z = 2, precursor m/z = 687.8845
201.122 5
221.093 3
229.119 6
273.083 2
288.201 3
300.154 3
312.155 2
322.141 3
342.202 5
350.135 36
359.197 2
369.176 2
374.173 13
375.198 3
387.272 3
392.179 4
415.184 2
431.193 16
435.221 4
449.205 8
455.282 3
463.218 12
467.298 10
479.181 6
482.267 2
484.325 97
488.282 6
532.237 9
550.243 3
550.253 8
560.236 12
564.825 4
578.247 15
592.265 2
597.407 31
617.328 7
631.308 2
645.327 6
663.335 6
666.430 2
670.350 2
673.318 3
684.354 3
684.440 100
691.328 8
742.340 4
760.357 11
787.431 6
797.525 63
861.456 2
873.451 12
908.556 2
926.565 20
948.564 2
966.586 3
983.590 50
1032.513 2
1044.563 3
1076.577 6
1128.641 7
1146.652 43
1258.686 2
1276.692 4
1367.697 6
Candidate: EVYGELSIPVLR (confident, 99%)
Mods: none
Chemical formula: C63H103N15O19
Mass error: -0.7 ppm
Share of listed intensity explained: 83%
Species: Caulobacter vibrioides
Observed mass: 1373.754 Da
Peak identities:
201.122 5 a2+
221.093 3 internal YG
229.119 6 b2+
273.083 2 ?
288.201 3 y2+
300.154 3 internal GEL
312.155 2 ?
322.141 3 ?
342.202 5 ?
350.135 36 internal YGE
359.197 2 ?
369.176 2 ?
374.173 13 b3-H2O+
375.198 3 ?
387.272 3 y3+
392.179 4 b3+
415.184 2 ?
431.193 16 b4-H2O+
435.221 4 ?
449.205 8 b4+
455.282 3 ?
463.218 12 internal YGEL
467.298 10 y4-NH3+
479.181 6 ?
482.267 2 ?
484.325 97 y4+
488.282 6 ?
532.237 9 ?
550.243 3 ?
550.253 8 a5+
560.236 12 b5-H2O+
564.825 4 y10-H2O++
578.247 15 b5+
592.265 2 ?
597.407 31 y5+
617.328 7 ?
631.308 2 ?
645.327 6 ?
663.335 6 a6+
666.430 2 y6-H2O+
670.350 2 ?
673.318 3 b6-H2O+
684.354 3 ?
684.440 100 y6+
691.328 8 b6+
742.340 4 ?
760.357 11 b7-H2O+
787.431 6 ?
797.525 63 y7+
861.456 2 ?
873.451 12 ?
908.556 2 y8-H2O+
926.565 20 y8+
948.564 2 ?
966.586 3 ?
983.590 50 y9+
1032.513 2 ?
1044.563 3 ?
1076.577 6 ?
1128.641 7 y10-H2O+
1146.652 43 y10+
1258.686 2 ?
1276.692 4 ?
1367.697 6 ?
Likely co-fragmented peptide: ILDLIQHDAGLSVAEIAER [z=3] - 342.202 is b3+ | 375.198 is y3+ | 488.282 is y4+ | 617.328 is y5+ | 787.431 is y7+ | 1044.563 is y10+ | 1076.577 is b10+ | 1276.692 is b12+ | 1367.697 is y13+

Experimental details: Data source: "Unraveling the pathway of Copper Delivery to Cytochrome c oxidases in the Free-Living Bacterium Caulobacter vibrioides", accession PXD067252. Sample organism: Caulobacter vibrioides NA1000. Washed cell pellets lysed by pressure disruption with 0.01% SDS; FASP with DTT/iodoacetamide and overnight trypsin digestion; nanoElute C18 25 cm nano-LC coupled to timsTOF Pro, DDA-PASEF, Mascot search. Experimental condition: strain: NA1000; material: whole cells. The sample was digested using trypsin. Recorded on timsTOF Pro.